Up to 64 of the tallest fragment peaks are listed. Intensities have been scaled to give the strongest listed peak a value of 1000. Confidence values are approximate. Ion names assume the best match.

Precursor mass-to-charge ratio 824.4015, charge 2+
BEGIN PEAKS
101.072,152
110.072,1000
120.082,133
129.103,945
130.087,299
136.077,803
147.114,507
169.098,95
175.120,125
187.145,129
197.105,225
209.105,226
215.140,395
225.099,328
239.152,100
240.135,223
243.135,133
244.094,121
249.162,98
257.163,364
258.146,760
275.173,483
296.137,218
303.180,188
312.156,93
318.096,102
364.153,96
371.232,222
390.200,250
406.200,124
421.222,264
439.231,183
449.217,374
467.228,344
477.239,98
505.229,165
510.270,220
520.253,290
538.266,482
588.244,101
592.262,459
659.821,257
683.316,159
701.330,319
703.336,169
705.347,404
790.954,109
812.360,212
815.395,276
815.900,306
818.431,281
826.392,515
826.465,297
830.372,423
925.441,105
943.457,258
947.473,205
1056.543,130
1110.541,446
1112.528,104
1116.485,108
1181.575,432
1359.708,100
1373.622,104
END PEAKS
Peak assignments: 101.072 = imm(Q); 110.072 = imm(H); 129.103 = y1-H2O; 130.087 = y1-NH3; 136.077 = imm(Y); 147.114 = y1; 197.105 = internal-SH-CO; 209.105 = internal-HA; 215.140 = a2; 225.099 = internal-SH; 243.135 = b2; 244.094 = internal-DQ; 257.163 = y2-H2O; 258.146 = y2-NH3; 275.173 = y2; 296.137 = internal-SHA; 312.156 = b3-H2O; 318.096 = internal-SDD; 364.153 = internal-AYE; 390.200 = y3; 406.200 = internal-YEI; 439.231 = a4; 449.217 = b4-H2O; 467.228 = b4; 477.239 = internal-AYEI; 505.229 = y4; 510.270 = a5; 520.253 = b5-H2O; 538.266 = b5; 592.262 = y5; 659.821 = y11^2+; 683.316 = b6-H2O; 701.330 = b6; 703.336 = y12^2+; 705.347 = y6; 812.360 = b7-H2O; 815.395 = p-H2O^2+; 815.900 = p-H2O^2+ M+1; 818.431 = y7; 830.372 = b7; 925.441 = b8-H2O; 943.457 = b8; 947.473 = y8; 1056.543 = b9; 1110.541 = y9; 1181.575 = y10; 1373.622 = b12
Matches: {"ELSHAYEILSDDQK": "99%"}
Formula: C71H110N18O27; Monoisotopic mass: 1646.7788 Da; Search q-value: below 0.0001; Protein's organism: Candida albicans; Measured neutral mass: 1646.788 Da; Stretches of unproven order: E1-L2

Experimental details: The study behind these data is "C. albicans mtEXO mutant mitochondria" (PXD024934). Origin (species): Candida albicans. The protein sample was treated with trypsin for digestion. MS2 spectra: HCD, acquired on LTQ Orbitrap Elite.